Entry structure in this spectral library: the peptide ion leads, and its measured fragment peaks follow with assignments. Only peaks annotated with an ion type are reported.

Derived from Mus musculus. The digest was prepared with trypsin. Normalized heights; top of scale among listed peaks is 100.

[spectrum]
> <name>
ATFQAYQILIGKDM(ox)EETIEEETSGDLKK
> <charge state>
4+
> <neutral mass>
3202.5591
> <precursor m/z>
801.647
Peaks
- 101.07 | 16 "immonium Q"
- 102.06 | 12 "immonium E"
- 120.08 | 100 "immonium F"
- 129.10 | 28 "y1-H2O"
- 130.09 | 8 "y1-NH3"
- 136.08 | 41 "immonium Y"
- 145.10 | 25 "a2"
- 147.11 | 14 "y1"
- 155.08 | 9 "b2-H2O"
- 173.09 | 22 "b2"
- 187.14 | 7 "int(TI-CO)"
- 199.18 | 7 "int(IL-CO)"
- 200.10 | 6 "int(QA)"
- 215.14 | 7 "int(TI)"
- 227.17 | 6 "int(IL)"
- 242.15 | 6 "int(QI)"
- 275.21 | 7 "y2"
- 276.13 | 30 "int(FQ)"
- 292.13 | 18 "int(YQ)"
- 347.17 | 10 "int(FQA)"
- 363.17 | 16 "int(QAY)"
- 388.29 | 12 "y3"
- 405.21 | 7 "int(YQI)"
- 476.25 | 8 "int(AYQI)"
- 519.26 | 8 "b5"
- 559.28 | 7 "y10-H2O++"
- 560.34 | 7 "y5"
- 568.28 | 6 "y10++"
- 647.38 | 13 "y6"
- 748.42 | 21 "y7"
- 877.46 | 17 "y8"
- 919.45 | 9 "y24+++"
- 989.47 | 12 "y9-NH3"
- 995.98 | 7 "y18-CH4SO++"
- 1006.49 | 24 "y9"
- 1018.97 | 6 "y18-H2O++"
- 1027.98 | 18 "y18++"
- 1084.52 | 12 "y19++"
- 1117.54 | 7 "y10-H2O"
- 1135.54 | 29 "y10"
- 1141.07 | 13 "y20++"
- 1197.60 | 6 "y21++"
- 1230.61 | 9 "y11-H2O"
- 1248.62 | 7 "y11"
Confidence in the match: 99%